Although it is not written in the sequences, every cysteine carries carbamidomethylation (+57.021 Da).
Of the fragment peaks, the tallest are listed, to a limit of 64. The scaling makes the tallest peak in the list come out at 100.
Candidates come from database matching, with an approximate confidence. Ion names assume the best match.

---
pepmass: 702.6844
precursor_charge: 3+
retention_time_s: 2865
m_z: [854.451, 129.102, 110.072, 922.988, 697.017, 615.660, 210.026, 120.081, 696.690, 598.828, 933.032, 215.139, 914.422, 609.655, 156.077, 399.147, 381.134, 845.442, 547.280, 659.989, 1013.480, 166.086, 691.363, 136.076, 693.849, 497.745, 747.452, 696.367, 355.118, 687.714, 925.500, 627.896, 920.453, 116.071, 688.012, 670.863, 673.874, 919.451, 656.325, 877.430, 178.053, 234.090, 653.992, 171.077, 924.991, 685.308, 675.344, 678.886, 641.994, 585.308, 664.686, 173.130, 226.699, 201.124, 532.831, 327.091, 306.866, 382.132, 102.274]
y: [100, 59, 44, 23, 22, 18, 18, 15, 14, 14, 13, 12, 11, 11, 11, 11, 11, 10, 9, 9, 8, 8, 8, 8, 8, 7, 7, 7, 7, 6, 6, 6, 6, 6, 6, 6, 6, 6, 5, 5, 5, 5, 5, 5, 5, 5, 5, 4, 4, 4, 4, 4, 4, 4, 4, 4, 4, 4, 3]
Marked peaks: 166.086: y1 | 914.422: y8 | 1013.480: y9 | 691.363: y12²⁺ | 854.451: y15²⁺ | 922.988: y16²⁺ | 615.660: y16³⁺ | 399.147: b3 | 497.745: b8²⁺ | 547.280: b9²⁺ | 920.453: b16²⁺ | 845.442: y15-H2O²⁺ | 381.134: b3-H2O | 234.090: a2 | 696.690: precursor-H2O³⁺ | 697.017: precursor-NH3³⁺ | 173.130: int VT-CO | 201.124: int VT | 110.072: imm. H | 120.081: imm. F
Proposed peptide: CTHPTQRLVVTSSRDTTF, very likely, 90%
Modified residues: only the fixed ones
Chemical formula: C88H144N28O30S
Calculated monoisotopic mass: 2105.0324 Da
Precursor mass error: -0.5 ppm
Bond coverage: 8 of 17
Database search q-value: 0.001
Source protein: WD repeat-containing protein 37 (WDR37, Q9Y2I8)
Precursor neutral mass: 2105.031 Da

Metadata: Origin (species): Homo sapiens. Sample details: material: prefrontal cortex, sarkosyl-insoluble filament extract; clinical group: FTLD-TDP type C; extract: sarkosyl-insoluble, chymotrypsin digest; fraction: 4. Digestion enzyme: chymotrypsin. MS instrument: Q Exactive Plus | fragmentation: HCD.